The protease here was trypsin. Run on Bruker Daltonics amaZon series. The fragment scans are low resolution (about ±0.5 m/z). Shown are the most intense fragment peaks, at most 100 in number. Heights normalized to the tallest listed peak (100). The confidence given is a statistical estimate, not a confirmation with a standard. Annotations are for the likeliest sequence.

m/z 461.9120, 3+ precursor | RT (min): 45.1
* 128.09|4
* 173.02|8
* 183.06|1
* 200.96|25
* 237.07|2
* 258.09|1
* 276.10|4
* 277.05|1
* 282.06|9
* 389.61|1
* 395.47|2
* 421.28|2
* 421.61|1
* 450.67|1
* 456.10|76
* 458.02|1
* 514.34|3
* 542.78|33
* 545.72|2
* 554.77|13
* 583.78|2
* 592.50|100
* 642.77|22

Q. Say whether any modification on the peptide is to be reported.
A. No, there is none to report.

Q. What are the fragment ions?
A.
173.02,a2
200.96,b2
276.10,y2
282.06,b3-H2O
395.47,y11(3+)
421.28,y7(2+)
456.10,parent-H2O(3+)
514.34,y9(2+)
542.78,y10(2+)
545.72,b11-H2O(2+)
554.77,b11(2+)
592.50,y11(2+)
642.77,y12(2+)

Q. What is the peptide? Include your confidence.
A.
1. VTVGSVAHPMEEK | firm, 99%